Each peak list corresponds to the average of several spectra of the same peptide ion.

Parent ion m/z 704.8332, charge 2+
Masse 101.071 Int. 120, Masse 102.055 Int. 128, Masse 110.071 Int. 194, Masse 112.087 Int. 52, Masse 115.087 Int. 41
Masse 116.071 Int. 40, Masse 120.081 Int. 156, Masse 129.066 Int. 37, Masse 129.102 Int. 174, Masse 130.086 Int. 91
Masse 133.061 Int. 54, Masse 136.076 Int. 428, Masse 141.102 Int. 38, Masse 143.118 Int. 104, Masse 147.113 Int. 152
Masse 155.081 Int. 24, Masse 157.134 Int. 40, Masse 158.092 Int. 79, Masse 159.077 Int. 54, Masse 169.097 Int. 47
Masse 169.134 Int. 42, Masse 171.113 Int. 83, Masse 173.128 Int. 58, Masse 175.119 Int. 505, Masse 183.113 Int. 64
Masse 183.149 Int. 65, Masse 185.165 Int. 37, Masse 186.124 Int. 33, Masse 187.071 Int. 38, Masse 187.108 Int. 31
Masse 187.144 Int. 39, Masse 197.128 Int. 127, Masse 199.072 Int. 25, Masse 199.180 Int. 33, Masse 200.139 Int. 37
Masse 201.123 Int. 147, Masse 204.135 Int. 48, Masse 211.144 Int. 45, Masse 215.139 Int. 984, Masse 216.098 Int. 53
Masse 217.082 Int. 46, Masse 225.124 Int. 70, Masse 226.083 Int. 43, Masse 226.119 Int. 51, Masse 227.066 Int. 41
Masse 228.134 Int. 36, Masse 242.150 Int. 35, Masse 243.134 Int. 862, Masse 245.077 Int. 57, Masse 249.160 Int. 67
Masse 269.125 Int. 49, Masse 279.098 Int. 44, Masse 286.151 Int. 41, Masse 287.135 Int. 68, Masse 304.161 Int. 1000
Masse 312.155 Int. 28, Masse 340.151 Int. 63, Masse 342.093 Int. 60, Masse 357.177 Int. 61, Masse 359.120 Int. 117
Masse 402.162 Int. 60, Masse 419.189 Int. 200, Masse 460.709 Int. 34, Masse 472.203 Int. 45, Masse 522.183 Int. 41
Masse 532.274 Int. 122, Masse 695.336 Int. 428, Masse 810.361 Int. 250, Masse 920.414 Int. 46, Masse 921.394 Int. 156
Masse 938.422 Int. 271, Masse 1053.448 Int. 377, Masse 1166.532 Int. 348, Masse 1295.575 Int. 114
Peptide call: IELDQDYIDER
ID confidence: 0.99
PTMs: none; Theoretical neutral mass: 1407.6518 Da; Intensity explained: 73%; Bond coverage: 10 of 10; Protein's organism: Escherichia coli; Order taken from the database: none
Fragment ions: 101.071 (imm Q), 102.055 (imm E), 112.087 (imm R-NH3), 136.076 (imm Y), 158.092 (y1-NH3), 175.119 (y1), 215.139 (a2), 217.082 (DE-CO internal), 225.124 (b2-H2O), 227.066 (DE-H2O internal), 243.134 (b2), 245.077 (DE internal), 279.098 (DY internal), 286.151 (y2-H2O), 287.135 (y2-NH3), 304.161 (y2), 357.177 (LDQ internal), 359.120 (DQD internal), 402.162 (y3-NH3), 419.189 (y3), 460.709 (y7-H2O++), 472.203 (LDQD internal), 522.183 (DQDY internal), 532.274 (y4), 695.336 (y5), 810.361 (y6), 920.414 (y7-H2O), 921.394 (y7-NH3), 938.422 (y7), 1053.448 (y8), 1166.532 (y9), 1295.575 (y10)

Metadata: Sample species: Escherichia coli. The spectra were recorded with HCD fragmentation.